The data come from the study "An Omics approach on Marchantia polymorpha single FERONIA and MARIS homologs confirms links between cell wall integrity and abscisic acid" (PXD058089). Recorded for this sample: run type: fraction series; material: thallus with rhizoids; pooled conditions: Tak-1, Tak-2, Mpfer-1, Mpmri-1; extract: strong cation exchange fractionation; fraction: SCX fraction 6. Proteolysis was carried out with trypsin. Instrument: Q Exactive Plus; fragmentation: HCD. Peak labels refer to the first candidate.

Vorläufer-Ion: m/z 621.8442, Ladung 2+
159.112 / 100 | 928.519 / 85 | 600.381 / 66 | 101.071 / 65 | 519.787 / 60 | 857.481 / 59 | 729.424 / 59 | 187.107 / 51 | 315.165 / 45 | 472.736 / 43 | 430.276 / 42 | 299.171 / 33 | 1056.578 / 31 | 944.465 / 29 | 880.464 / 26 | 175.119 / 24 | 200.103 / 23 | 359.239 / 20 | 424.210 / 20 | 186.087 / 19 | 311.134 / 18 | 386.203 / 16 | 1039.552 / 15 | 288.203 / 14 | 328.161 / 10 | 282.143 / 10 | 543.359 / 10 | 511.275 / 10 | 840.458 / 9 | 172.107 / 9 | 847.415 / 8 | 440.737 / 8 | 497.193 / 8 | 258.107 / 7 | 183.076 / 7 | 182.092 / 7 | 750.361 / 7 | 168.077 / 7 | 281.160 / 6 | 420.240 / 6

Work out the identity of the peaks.
a2 = 159.11 | y9 = 928.52 | y6 = 600.38 | Imm-Q = 101.07 | y10-H2O^2+ = 519.79 | y8 = 857.48 | y7 = 729.42 | b2 = 187.11 | b3 = 315.17 | y4 = 430.28 | y10 = 1056.58 | y1 = 175.12 | internal QA = 200.10 | y3 = 359.24 | b4 = 386.20 | y10-NH3 = 1039.55 | y2 = 288.20 | internal QAQ = 328.16 | y5 = 543.36 | y8-NH3 = 840.46 | internal QA-CO = 172.11 | internal QE = 258.11 | y8-H2O^2+ = 420.24

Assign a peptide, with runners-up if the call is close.
SVQAQEGIAALR (confidence 0.99)
Probably mixed in: QGIPPPSM(ox)PFR [z=2] - b2 = 186.09 | b3 = 299.17 | y6 = 750.36 | y7 = 847.42 | y8 = 944.47